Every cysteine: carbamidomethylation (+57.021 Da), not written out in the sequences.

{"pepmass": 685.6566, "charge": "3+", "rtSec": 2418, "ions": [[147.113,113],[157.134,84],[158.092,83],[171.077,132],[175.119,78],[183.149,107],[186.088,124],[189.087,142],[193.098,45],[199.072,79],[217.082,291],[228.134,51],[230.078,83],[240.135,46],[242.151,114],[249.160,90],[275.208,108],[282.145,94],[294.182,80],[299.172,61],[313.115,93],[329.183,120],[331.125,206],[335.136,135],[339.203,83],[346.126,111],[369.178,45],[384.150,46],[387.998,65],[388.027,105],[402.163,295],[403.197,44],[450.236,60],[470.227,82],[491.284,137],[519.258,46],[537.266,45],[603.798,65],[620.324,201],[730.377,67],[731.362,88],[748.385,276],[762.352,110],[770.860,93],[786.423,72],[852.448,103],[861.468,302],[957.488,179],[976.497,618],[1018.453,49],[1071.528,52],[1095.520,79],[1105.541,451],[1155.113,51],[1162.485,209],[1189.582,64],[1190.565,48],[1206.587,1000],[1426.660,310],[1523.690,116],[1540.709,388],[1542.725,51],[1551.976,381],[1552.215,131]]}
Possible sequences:
1) TDNAINGYTEDLQESEKK	confident
Modified residues: none
Formula: C85H135N23O36
Theoretical neutral mass: 2053.9440 Da
Mass error: +1.9 ppm
Matched intensity: 69%
Bonds covered: 14 of 17
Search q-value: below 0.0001
Source protein: Nuclease SbcCD subunit C (sbcC, A0AAE6M7S3)
Protein positions: 693-710
Order not shown by the fragments: T1-D2, G7-Y8, S15-E16
Marked peaks: y1 = 147.113, y2 = 275.208, y4 = 491.284, y5 = 620.324, y6 = 748.385, y7 = 861.468, y8 = 976.497, y9 = 1105.541, y10 = 1206.587, y10 2+ = 603.798, y12 = 1426.660, y13 = 1540.709, y13 2+ = 770.860, b2 = 217.082, b3 = 331.125, b4 = 402.163, y6-H2O = 730.377, y6-NH3 = 731.362, y13-NH3 = 1523.690, y13-NH3 2+ = 762.352, b2-H2O = 199.072, b3-H2O = 313.115, b4-H2O = 384.150, a2 = 189.087, int. NA-CO = 158.092, int. NA = 186.088, int. IN = 228.134, int. DN = 230.078, int. LQ = 242.151, int. NAI = 299.172, int. NGY = 335.136, int. TED = 346.126

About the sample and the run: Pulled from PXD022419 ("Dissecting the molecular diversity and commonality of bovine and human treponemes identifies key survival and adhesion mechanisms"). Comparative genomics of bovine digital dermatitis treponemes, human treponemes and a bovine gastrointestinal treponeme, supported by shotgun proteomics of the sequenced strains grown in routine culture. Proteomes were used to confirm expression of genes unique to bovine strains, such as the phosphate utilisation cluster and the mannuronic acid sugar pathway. Cell pellets lysed in SDS/DTT with heating and sonication, FASP digestion with trypsin, desalted; nanoLC on a 50 cm C18 column with a 90 min gradient; Q Exactive data-dependent top-10 HCD. Sample details: organism: Treponema phagedenis; material: cell pellet. The sample was digested using trypsin. For these measurements the instrument was Q Exactive.